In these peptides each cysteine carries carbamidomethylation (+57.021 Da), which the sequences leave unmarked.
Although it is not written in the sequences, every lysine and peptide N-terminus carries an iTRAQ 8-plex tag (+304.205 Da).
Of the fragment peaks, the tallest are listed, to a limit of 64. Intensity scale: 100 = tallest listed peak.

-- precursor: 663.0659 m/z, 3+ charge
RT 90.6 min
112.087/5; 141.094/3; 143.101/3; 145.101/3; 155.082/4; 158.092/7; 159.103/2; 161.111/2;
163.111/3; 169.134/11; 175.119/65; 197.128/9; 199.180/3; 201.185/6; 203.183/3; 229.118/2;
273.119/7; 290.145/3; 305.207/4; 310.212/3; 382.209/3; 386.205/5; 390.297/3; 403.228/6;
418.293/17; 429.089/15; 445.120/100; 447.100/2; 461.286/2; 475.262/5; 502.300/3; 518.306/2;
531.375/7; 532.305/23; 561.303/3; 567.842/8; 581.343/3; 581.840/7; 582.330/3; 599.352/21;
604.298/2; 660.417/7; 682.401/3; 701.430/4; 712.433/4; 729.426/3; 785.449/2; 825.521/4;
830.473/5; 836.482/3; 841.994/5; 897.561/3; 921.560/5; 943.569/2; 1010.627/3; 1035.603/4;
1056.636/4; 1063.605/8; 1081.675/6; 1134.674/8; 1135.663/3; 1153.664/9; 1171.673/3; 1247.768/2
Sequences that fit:
- ILEPGLNVLIPVLDR and a sodium ion in place of a proton (+21.982 Da), position not fixed by the fragments	0.90
Source protein: Stomatin-like protein 2, mitochondrial (Stoml2, Q4FZT0)
Observed mass: 1986.176 Da
Interpreted peaks:
112.087/5 imm(R-NH3); 141.094/3 n/a; 143.101/3 n/a; 145.101/3 n/a; 155.082/4 n/a; 158.092/7 y(1)-NH3; 159.103/2 n/a; 161.111/2 n/a;
163.111/3 n/a; 169.134/11 n/a; 175.119/65 y(1); 197.128/9 n/a; 199.180/3 n/a; 201.185/6 n/a; 203.183/3 n/a; 229.118/2 n/a;
273.119/7 y(2)-NH3; 290.145/3 y(2); 305.207/4 intact tag; 310.212/3 internal IPV; 382.209/3 internal PGLN; 386.205/5 y(3)-NH3; 390.297/3 a(1); 403.228/6 y(3);
418.293/17 b(1); 429.089/15 n/a; 445.120/100 n/a; 447.100/2 n/a; 461.286/2 n/a; 475.262/5 n/a; 502.300/3 y(4); 518.306/2 n/a;
531.375/7 b(2); 532.305/23 n/a; 561.303/3 n/a; 567.842/8 y(10)-NH3^2; 581.343/3 y(5)-H2O; 581.840/7 n/a; 582.330/3 y(5)-NH3; 599.352/21 y(5);
604.298/2 n/a; 660.417/7 n/a; 682.401/3 b(3); 701.430/4 n/a; 712.433/4 y(6); 729.426/3 n/a; 785.449/2 y(14)^2; 825.521/4 y(7);
830.473/5 n/a; 836.482/3 b(5); 841.994/5 n/a; 897.561/3 n/a; 921.560/5 n/a; 943.569/2 n/a; 1010.627/3 n/a; 1035.603/4 a(7);
1056.636/4 n/a; 1063.605/8 b(7); 1081.675/6 n/a; 1134.674/8 y(10)-NH3; 1135.663/3 y(10)-NH3 iso1; 1153.664/9 n/a; 1171.673/3 n/a; 1247.768/2 n/a

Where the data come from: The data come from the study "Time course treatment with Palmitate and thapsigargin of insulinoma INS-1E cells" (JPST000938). Origin (species): Rattus rattus. The sample: material: INS-1E insulinoma cells; strain: INS-1E. Peptides were produced with trypsin as the protease. Setup: LTQ Orbitrap Velos, HCD.